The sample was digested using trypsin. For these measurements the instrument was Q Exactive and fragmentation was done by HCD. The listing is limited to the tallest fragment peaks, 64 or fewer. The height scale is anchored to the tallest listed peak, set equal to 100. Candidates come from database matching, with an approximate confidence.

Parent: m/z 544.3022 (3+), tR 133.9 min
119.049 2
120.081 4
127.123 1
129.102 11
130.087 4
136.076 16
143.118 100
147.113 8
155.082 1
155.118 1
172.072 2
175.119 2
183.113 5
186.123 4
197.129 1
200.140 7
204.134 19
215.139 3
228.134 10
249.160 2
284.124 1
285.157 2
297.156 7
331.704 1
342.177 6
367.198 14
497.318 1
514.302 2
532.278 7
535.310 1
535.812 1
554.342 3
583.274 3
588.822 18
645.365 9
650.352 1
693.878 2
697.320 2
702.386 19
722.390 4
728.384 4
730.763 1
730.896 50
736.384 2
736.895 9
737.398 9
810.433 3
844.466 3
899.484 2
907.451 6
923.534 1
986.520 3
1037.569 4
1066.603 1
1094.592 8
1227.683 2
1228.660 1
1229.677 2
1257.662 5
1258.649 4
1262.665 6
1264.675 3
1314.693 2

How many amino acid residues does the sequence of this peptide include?
14 residues in total.

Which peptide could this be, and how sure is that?
(+57.02)-LGNLLRPLNSEYGK (confidence 0.85)

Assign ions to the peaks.
129.102: y1-H2O+ | 130.087: y1-NH3+ | 136.076: imm Y | 143.118: a1+ | 147.113: y1+ | 172.072: int(GN) | 186.123: y2-H2O+ | 200.140: a2+ | 204.134: y2+ | 228.134: b2+ | 285.157: int(GNL) | 342.177: b3+ | 367.198: y3+ | 497.318: int(NLLR) | 532.278: y9++ | 583.274: y5+ | 588.822: y10++ | 645.365: y11++ | 693.878: y12-NH3++ | 697.320: y6+ | 702.386: y12++ | 722.390: y13-NH3++ | 730.896: y13++ | 907.451: y8+

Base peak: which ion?
m/z 143.118 represents a1+, namely the first residue (L), charge 1+, minus CO.